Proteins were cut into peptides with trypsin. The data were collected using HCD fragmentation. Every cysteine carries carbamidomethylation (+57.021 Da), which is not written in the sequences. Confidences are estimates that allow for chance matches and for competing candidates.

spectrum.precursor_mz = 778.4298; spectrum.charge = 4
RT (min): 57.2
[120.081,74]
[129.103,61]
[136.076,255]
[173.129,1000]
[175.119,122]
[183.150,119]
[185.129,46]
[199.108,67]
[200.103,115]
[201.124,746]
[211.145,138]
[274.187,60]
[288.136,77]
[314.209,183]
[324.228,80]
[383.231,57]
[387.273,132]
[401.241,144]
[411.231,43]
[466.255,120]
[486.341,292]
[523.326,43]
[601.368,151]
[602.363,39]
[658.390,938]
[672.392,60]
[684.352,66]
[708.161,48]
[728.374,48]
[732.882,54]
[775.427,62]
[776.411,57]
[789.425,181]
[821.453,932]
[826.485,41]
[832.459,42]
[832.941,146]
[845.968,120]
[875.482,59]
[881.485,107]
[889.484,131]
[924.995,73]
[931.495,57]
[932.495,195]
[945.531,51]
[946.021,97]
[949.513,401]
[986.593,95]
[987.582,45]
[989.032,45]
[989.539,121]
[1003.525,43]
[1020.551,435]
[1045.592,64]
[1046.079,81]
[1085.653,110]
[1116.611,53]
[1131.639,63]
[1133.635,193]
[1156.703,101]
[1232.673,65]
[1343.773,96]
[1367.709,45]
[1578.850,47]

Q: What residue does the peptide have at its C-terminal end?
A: Arginine, symbol R.

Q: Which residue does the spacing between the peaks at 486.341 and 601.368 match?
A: A residue mass of 115.027, that of aspartate (D), matches the observed gap of 115.027.

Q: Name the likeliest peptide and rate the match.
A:
1. SLLSPTFTSGKLKEMFPIIAQYGDVLVR (confidence 0.99)

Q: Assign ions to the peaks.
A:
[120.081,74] [imm F]
[129.103,61] [?]
[136.076,255] [imm Y]
[173.129,1000] [a2]
[175.119,122] [y1]
[183.150,119] [int(PI-CO)]
[185.129,46] [int(IA)]
[199.108,67] [int(PT)]
[200.103,115] [int(AQ)]
[201.124,746] [b2]
[211.145,138] [int(PI)]
[274.187,60] [y2]
[288.136,77] [?]
[314.209,183] [b3]
[324.228,80] [int(PII)]
[383.231,57] [b4-H2O]
[387.273,132] [y3]
[401.241,144] [b4]
[411.231,43] [y7++]
[466.255,120] [y8-H2O++]
[486.341,292] [y4]
[523.326,43] [int(PIIAQ)]
[601.368,151] [y5]
[602.363,39] [?]
[658.390,938] [y6]
[672.392,60] [y12++]
[684.352,66] [?]
[708.161,48] [?]
[728.374,48] [?]
[732.882,54] [?]
[775.427,62] [?]
[776.411,57] [?]
[789.425,181] [?]
[821.453,932] [y7]
[826.485,41] [?]
[832.459,42] [?]
[832.941,146] [?]
[845.968,120] [?]
[875.482,59] [?]
[881.485,107] [?]
[889.484,131] [?]
[924.995,73] [?]
[931.495,57] [y8-H2O]
[932.495,195] [?]
[945.531,51] [?]
[946.021,97] [?]
[949.513,401] [y8]
[986.593,95] [?]
[987.582,45] [?]
[989.032,45] [?]
[989.539,121] [b18++]
[1003.525,43] [y9-NH3]
[1020.551,435] [y9]
[1045.592,64] [?]
[1046.079,81] [b19++]
[1085.653,110] [?]
[1116.611,53] [y10-NH3]
[1131.639,63] [?]
[1133.635,193] [y10]
[1156.703,101] [?]
[1232.673,65] [?]
[1343.773,96] [y12]
[1367.709,45] [?]
[1578.850,47] [?]

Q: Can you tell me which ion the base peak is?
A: The peak at m/z 173.129 belongs to a2, i.e. the first 2 residues (SL), charge 1+, minus CO.

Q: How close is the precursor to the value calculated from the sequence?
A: Expected m/z 778.4294; deviation +0.5 ppm.

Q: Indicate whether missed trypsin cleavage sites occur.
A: Number missed: 2, directly after K11 and K13.

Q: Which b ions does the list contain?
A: b2, b3, b4, b18 and b19.